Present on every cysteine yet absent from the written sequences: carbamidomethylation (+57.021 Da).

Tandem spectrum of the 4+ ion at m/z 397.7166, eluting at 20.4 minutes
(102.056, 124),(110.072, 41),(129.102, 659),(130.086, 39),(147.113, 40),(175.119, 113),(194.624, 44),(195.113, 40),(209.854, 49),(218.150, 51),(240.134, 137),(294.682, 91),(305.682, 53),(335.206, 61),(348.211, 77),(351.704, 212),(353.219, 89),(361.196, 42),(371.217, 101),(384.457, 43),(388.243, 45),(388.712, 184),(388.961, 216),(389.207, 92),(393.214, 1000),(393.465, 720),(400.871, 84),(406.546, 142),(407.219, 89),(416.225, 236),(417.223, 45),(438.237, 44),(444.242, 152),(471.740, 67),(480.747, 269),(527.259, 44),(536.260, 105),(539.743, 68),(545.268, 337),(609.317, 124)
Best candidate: EKLKEEENTVGRR (confident)
Mods: none; Error: -0.2 ppm; Bonds covered: 9 of 12; Residues whose order the peaks leave open: E1-K2, T9-V10, G11-R12
Marked peaks:
102.056 → a1
130.086 → y3^3
175.119 → y1
194.624 → y3^2
240.134 → b2-H2O
294.682 → y5^2
305.682 → b5-H2O^2
351.704 → y6^2
353.219 → b3-H2O
371.217 → y3-NH3
388.243 → y3
393.214 → precursor-H2O^4
393.465 → precursor-NH3^4
400.871 → b10^3
406.546 → y10^3
407.219 → y7-H2O^2
416.225 → y7^2
444.242 → y11^3
471.740 → y8-H2O^2
480.747 → y8^2
536.260 → y9-H2O^2
545.268 → y9^2
609.317 → y10^2

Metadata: Sample source (organism): Homo sapiens. Recorded for this sample: material: cultured breast cancer cells. The digesting enzyme was trypsin. Dissociation method: HCD.